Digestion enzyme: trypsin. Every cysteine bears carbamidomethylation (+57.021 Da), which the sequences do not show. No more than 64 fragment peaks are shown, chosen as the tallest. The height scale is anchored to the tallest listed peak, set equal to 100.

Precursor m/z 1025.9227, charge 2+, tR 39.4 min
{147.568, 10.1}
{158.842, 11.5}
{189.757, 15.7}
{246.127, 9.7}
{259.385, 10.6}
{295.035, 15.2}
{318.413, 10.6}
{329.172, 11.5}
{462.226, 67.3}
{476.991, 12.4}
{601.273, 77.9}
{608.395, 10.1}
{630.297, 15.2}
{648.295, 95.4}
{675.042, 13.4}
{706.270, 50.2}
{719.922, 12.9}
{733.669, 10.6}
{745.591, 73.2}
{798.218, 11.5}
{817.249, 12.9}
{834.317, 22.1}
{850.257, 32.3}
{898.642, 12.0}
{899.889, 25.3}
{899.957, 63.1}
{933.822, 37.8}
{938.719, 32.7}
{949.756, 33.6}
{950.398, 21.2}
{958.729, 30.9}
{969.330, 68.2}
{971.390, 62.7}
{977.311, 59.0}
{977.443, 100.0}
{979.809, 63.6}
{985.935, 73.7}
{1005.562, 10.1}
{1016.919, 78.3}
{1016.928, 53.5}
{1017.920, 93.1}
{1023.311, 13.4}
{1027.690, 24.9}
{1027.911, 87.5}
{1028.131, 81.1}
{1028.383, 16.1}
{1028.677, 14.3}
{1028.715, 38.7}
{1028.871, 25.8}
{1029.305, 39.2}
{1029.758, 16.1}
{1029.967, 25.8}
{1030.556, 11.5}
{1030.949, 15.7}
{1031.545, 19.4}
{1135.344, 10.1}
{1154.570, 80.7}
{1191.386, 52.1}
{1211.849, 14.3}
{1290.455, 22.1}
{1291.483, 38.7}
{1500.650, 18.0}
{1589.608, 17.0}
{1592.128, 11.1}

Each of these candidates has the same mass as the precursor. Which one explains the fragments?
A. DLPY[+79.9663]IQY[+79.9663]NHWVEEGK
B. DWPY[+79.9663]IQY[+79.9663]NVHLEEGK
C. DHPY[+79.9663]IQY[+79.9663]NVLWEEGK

C
b and y ions matched in the spectrum: 2 for A, 2 for B and 8 for C.

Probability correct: 0.99
Marked peaks: y4 (462.226), y5-H2O (630.297), y5 (648.295), b5 (706.270), b6 (834.317), y13 2+ (899.889), p-H2O 2+ (1016.919), b8 (1191.386), b9 (1290.455), b11 (1589.608)